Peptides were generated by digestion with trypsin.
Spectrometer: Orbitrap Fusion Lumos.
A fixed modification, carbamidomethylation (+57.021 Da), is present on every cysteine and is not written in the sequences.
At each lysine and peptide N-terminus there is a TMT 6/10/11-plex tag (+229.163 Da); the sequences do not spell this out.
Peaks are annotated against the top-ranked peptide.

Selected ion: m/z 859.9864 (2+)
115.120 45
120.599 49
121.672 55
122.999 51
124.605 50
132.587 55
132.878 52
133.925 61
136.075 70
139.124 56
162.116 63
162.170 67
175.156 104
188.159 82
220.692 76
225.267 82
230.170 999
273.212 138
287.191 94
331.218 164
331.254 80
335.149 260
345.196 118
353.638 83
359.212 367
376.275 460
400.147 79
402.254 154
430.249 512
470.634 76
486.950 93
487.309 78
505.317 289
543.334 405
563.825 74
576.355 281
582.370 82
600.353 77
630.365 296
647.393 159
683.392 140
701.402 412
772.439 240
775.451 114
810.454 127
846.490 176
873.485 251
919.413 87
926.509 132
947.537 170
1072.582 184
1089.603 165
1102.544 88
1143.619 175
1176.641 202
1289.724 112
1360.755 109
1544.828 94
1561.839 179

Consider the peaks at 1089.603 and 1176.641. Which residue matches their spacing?
Taking the difference yields 87.038, in agreement with serine (S), residue mass 87.032.

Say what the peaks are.
y1+ +K 376.275 | y2+ +E 505.317 | y3+ +A 576.355 | y4+ +A 647.393 | y5+ +Q 775.451 | y6+ +A 846.490 | y7+ +T 947.537 | y9+ +AA 1089.603 | y10+ +S 1176.641 | y11+ +L 1289.724 | y12+ +A 1360.755 | b1+ +E 359.212 | b2+ +A 430.249 | b3+ +L 543.334 | b4+ +S 630.365 | b5+ +A 701.402 | b6+ +A 772.439 | b7+ +T 873.485 | b9+ +AQ 1072.582 | b10+ +A 1143.619 | y2-H2O+ 487.309 | b5-H2O+ 683.392 | b8-H2O+ 926.509 | a1+ 331.218 | a2+ 402.254 | intact tag 230.170

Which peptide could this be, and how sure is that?
EALSAATAQAAEK - 99%

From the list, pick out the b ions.
b1, b2, b3, b4, b5, b6, b7, b9 and b10.

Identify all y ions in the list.
y1, y2, y3, y4, y5, y6, y7, y9, y10, y11 and y12.

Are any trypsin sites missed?
No.

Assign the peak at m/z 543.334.
m/z 543.334 is identified as b3+, representing the first 3 residues (EAL), charge 1+.